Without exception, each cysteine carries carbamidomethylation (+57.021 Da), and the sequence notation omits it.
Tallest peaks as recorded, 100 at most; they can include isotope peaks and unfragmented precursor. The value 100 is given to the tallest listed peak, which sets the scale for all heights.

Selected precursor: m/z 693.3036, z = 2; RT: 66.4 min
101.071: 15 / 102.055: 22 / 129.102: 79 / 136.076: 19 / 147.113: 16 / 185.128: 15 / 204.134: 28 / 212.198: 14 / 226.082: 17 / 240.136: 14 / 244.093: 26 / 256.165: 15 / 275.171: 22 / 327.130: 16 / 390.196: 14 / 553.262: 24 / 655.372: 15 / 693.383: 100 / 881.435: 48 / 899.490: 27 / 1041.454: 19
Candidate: ENTCSLQYDAGK (prob. 99%)
Molecular formula: C56H88N16O23S; Intensity explained: 61%; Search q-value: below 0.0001; Source protein: BPTI/Kunitz inhibitor domain-containing protein (CELE_T21D12.12, O16784); Protein's organism: Caenorhabditis elegans; Precursor neutral mass: 1384.593 Da; Residues whose order the peaks leave open: E1-N2, T3-C4, S5-Q7
Explained peaks: 101.071 = Imm-Q, 102.055 = a(1)+, 129.102 = y(1)-H2O+, 136.076 = Imm-Y, 147.113 = y(1)+, 204.134 = y(2)+, 226.082 = b(2)-H2O+, 244.093 = b(2)+, 275.171 = y(3)+, 327.130 = b(3)-H2O+, 390.196 = y(4)+, 553.262 = y(5)+, 881.435 = y(8)+

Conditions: The sample is from Caenorhabditis elegans. The sample: material: whole animals, neuronal proteins labelled by TurboID; genotype: pan-neuronal pkc-1(A160E) gain of function; pan-neuronal TurboID; time: young adult; extract: streptavidin-enriched proteins, total peptides. Enzymatic digestion was performed using trypsin. Precursors were fragmented using HCD; instrument: Q Exactive HF.